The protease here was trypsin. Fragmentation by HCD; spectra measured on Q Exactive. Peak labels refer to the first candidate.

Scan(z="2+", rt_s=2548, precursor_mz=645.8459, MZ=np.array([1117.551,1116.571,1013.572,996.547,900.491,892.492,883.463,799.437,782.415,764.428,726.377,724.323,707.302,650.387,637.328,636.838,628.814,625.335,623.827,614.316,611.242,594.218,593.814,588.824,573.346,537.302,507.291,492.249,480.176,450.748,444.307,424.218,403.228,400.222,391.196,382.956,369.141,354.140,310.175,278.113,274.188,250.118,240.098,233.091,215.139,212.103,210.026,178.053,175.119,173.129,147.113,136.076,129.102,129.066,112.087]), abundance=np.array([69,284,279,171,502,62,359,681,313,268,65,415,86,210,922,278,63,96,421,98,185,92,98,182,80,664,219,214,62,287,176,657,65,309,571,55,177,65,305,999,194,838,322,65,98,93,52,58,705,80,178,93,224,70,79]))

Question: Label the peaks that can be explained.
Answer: 112.087 is R-NH3 immonium | 136.076 is Y immonium | 175.119 is y_1 | 215.139 is internal-IT | 250.118 is a_2 | 278.113 is b_2 | 391.196 is b_3 | 400.222 is y_6(2+) | 444.307 is y_3 | 450.748 is y_7(2+) | 492.249 is b_4 | 507.291 is y_8(2+) | 573.346 is y_4 | 588.824 is y_9(2+) | 636.838 is precursor-H2O(2+) | 637.328 is precursor-NH3(2+) | 782.415 is y_6-NH3 | 799.437 is y_6 | 883.463 is y_7-NH3 | 900.491 is y_7 | 996.547 is y_8-NH3 | 1013.572 is y_8 | 1116.571 is b_9

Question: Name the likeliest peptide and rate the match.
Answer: NYITPEELRR (prob. 99%)

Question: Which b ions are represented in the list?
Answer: b2, b3, b4 and b9.

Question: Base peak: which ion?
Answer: That peak, m/z 278.113, is b_2: the first 2 residues (NY), charge 1+.